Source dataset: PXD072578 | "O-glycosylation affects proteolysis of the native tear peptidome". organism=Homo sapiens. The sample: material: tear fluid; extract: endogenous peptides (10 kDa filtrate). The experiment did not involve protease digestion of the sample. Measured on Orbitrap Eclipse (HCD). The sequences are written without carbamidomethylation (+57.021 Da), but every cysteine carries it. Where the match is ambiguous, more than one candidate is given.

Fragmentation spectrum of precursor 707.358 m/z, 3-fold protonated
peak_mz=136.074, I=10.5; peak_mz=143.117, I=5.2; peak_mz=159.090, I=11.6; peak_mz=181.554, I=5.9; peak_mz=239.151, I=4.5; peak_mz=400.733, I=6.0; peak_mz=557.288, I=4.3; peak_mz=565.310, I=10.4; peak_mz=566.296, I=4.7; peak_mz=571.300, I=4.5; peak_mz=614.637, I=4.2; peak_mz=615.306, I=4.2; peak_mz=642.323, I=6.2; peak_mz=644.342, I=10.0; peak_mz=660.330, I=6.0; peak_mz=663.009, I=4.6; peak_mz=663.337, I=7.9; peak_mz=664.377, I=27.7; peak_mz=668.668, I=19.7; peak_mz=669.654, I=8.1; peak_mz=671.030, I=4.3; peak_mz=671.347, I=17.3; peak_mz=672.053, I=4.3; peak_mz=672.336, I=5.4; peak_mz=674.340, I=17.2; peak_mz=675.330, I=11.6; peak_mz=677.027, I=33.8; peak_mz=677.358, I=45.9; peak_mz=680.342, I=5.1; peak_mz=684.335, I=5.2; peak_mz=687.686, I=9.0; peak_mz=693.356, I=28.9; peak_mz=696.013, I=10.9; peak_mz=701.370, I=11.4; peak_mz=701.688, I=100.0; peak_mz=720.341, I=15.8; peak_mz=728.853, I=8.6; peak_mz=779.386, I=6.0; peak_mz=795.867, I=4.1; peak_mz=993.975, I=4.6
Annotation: 701.688 [prec-NH3+++], 664.377 [y5], 671.347 [b10++], 674.340 [y15+++], 720.341 [b11-NH3++], 159.090 [Imm-W], 701.370 [prec-H2O+++], 136.074 [Imm-Y], 565.310 [y4], 728.853 [b11++], 660.330 [y10-H2O++], 143.117 [a2], 795.867 [y12-NH3++]
Candidate sequences:
1. VAWRNRCQNRDVRQYV	weak
Precursor neutral mass: 2119.052 Da